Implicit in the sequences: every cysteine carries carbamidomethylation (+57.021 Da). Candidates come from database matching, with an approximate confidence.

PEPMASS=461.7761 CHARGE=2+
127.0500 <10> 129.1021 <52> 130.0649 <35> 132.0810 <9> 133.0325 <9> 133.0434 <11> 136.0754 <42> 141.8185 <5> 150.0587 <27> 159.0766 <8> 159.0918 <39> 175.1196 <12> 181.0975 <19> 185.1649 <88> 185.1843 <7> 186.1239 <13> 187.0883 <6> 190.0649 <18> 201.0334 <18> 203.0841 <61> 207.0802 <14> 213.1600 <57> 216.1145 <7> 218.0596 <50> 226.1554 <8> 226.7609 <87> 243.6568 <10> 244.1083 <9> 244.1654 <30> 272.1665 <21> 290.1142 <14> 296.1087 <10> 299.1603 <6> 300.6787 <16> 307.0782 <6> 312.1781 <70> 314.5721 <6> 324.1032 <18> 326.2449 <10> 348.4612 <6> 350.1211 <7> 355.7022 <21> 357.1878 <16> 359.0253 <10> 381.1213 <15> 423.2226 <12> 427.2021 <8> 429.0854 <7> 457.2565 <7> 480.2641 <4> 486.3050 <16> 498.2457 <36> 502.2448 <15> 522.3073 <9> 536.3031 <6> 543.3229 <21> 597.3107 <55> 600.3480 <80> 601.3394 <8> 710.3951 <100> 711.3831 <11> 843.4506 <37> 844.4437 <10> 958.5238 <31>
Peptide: LVIVADHR
Est. probability: 99%
Modifications: none | Chemical formula: C41H71N13O11 | Calculated mass: 921.5396 Da | Error: -2.1 ppm | Intensity explained: 31% | Backbone bonds with an ion: 6 of 7 | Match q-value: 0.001 | Neutral mass: 921.538 Da | Order taken from the database: L1-V2
Explained peaks: 710.3951 y6; 185.1649 a2; 312.1781 y2; 213.1600 b2; 597.3107 y5; 498.2457 y4; 355.7022 y6++; 175.1196 y1; 326.2449 b3; 427.2021 y3; 299.1603 y5++

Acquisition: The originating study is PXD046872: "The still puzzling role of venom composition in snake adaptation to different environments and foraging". Venoms from five sympatric pit viper species (Bothrocophias hyoprora, Bothrops taeniatus, Bothrops bilineatus smaragdinus, Bothrops brazili, Bothrops atrox) collected in the wild in the Amazon rainforest were compared. The aim was to see whether venom composition relates to arboreal versus terrestrial habitat or to species dispersal. Venom gland transcriptomes served as the database for shotgun proteomics of venoms pooled per species, each injected three times. Sample details: material: venom (pooled per species); extract: in-solution tryptic digest (FASP); setting: wild-caught, Amazon rainforest. Protease for the digest: trypsin. The spectra were recorded on Orbitrap Exploris 480.